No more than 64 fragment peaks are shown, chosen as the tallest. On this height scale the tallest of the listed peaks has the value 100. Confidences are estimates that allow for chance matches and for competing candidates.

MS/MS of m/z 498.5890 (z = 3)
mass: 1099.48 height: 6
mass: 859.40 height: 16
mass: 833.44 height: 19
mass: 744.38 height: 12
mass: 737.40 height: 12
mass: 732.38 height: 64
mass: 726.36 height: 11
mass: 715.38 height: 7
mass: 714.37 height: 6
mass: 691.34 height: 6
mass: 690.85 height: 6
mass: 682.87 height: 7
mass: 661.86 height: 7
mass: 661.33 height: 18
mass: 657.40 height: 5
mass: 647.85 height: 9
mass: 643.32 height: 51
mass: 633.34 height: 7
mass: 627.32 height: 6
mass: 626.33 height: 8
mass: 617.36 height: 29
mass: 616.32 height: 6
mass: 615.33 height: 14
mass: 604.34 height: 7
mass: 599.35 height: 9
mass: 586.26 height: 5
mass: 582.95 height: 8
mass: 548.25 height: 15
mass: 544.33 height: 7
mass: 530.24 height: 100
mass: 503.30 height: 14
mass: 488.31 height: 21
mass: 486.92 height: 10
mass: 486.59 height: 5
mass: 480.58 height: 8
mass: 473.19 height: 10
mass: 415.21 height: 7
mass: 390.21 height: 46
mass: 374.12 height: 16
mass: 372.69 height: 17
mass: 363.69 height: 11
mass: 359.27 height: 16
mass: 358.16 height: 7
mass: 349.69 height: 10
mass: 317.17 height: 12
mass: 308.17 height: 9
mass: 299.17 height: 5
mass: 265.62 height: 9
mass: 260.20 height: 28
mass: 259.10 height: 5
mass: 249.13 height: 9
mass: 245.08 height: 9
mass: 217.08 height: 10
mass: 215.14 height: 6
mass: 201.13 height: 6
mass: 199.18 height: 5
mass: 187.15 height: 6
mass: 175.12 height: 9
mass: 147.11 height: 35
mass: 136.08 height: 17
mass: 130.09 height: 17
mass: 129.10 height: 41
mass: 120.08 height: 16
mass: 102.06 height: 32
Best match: EFRDLTDEEVLK (99%)
Modified residues: none
Elemental formula: C65H104N16O24
Precursor mass error: +2.8 ppm
Matched intensity: 69%
Bonds covered: 9 of 11
Observed mass: 1492.745 Da
Order not shown by the fragments: F2-D4
Annotation: a1 (102.06), immonium F (120.08), y1-H2O (129.10), y1-NH3 (130.09), y1 (147.11), internal LT-CO (187.15), internal LT (215.14), internal TD (217.08), internal DE (245.08), a2 (249.13), internal EE (259.10), y2 (260.20), b4-H2O(2+) (265.62), internal EEV (358.16), y3 (359.27), b6-H2O(2+) (372.69), internal DEE (374.12), b3-H2O (415.21), internal DEEV (473.19), y4 (488.31), b4-H2O (530.24), b4 (548.25), y5-H2O (599.35), y5 (617.36), a5 (633.34), b5-H2O (643.32), b5 (661.33), y11(2+) (682.87), y6-H2O (714.37), y6 (732.38), b6-H2O (744.38), y7 (833.44), b7-H2O (859.40)

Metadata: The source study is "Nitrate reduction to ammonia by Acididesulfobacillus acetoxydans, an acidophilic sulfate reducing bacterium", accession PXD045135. The material is from Acididesulfobacillus acetoxydans. Digestion enzyme: trypsin. These are HCD spectra acquired on Orbitrap Exploris 480.